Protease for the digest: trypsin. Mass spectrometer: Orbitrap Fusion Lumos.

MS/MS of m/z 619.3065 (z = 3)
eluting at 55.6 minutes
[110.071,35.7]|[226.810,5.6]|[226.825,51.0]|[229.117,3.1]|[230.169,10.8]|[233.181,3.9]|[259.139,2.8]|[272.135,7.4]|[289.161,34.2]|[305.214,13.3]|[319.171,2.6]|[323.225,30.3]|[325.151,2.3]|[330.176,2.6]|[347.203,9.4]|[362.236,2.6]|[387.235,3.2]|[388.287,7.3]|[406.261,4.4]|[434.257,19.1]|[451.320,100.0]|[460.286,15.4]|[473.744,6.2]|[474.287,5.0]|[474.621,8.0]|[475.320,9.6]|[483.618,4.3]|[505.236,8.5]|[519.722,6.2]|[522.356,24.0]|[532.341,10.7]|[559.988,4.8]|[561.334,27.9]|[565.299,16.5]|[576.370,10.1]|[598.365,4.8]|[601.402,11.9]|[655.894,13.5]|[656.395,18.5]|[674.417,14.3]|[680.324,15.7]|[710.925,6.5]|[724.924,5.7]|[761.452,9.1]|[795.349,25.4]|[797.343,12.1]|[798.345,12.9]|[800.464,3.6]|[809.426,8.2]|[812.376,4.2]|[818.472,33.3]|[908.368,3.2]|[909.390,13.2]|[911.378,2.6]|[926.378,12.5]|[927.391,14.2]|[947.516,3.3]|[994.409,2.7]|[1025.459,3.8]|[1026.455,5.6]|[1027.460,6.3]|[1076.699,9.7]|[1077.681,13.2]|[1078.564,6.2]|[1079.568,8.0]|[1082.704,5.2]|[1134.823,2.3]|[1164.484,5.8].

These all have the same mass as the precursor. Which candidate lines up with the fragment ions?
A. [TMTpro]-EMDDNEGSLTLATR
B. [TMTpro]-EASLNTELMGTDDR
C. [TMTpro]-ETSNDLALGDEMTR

A

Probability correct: 99%
What each peak is:
y8 818.472
y5 561.334
b4 795.349
b1 434.257
b2 565.299
b3 680.324
y4 460.286
y6 674.417
intact tag 305.214
b5 909.390
y3 347.203
y7 761.452
b8-H2O 1164.484
a1 406.261
y8-H2O 800.464
y9 947.516
y2-NH3 259.139
y3-NH3 330.176